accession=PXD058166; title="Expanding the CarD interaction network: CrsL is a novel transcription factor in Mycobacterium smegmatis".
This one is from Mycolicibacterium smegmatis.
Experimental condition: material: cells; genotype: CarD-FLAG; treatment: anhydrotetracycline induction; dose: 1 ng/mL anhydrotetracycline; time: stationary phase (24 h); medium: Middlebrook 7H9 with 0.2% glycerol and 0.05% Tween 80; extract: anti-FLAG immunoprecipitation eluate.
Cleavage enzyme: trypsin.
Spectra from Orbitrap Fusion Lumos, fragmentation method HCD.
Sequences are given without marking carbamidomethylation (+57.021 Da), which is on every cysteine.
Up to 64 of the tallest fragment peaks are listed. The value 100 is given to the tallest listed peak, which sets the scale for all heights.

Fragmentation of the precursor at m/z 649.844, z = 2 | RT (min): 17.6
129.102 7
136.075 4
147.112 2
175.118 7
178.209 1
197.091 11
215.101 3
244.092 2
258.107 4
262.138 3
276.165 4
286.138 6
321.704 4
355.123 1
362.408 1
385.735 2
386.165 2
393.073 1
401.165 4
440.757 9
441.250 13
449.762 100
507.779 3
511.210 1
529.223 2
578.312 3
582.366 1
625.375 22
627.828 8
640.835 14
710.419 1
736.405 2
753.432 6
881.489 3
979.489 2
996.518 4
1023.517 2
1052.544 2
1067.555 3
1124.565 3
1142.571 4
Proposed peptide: [Acetyl]-TAADQQPIRTR (99%)
PTMs: acetylation on the N-terminus
Elemental formula: C53H91N19O19
Share of listed intensity explained: 84%
Bonds covered: 8 of 10
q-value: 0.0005
Order not shown by the fragments: P7-R9
Annotated peaks: y1 175.12, b2-H2O 197.09, b2 215.10, int(DQ) 244.09, int(AAD) 258.11, y2 276.17, b3 286.14, y5^2 321.70, y6^2 385.74, int(AADQ) 386.17, b4 401.17, y7-H2O^2 440.76, y7-NH3^2 441.25, y7^2 449.76, b5-H2O 511.21, b5 529.22, y10^2 578.31, y5-NH3 625.38, precursor-H2O^2 640.84, y6-NH3 753.43, y7-NH3 881.49, y8-NH3 996.52, b9 1023.52, y9-NH3 1067.56, b10 1124.57